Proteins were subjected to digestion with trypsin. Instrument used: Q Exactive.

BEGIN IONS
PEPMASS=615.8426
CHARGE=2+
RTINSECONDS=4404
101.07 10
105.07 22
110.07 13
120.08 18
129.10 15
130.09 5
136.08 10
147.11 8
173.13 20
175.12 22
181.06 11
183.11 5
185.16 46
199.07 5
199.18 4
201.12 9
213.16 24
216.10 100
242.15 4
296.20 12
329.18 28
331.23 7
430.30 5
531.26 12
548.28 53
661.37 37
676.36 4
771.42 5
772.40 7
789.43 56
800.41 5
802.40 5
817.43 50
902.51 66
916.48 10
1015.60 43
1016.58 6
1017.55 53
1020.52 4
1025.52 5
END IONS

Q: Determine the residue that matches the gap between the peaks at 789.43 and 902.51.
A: It works out to 113.08, which fits leucine or isoleucine (L/I) (residue mass 113.08).

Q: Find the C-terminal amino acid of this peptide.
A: That is arginine (R).

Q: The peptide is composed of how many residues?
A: Its length is 10 residues.

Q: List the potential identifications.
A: SQILQLPFER (firm)

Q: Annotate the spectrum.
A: 101.07 -> Q immonium | 120.08 -> F immonium | 175.12 -> y(1) | 199.07 -> b(2)-NH3 | 216.10 -> b(2) | 242.15 -> int(QI) | 329.18 -> b(3) | 531.26 -> y(4)-NH3 | 548.28 -> y(4) | 661.37 -> y(5) | 771.42 -> y(6)-H2O | 772.40 -> y(6)-NH3 | 789.43 -> y(6) | 902.51 -> y(7) | 1015.60 -> y(8)

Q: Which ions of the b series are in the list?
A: b2 and b3.

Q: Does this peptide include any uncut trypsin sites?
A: It has none.

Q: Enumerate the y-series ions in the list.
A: y1, y4, y5, y6, y7 and y8.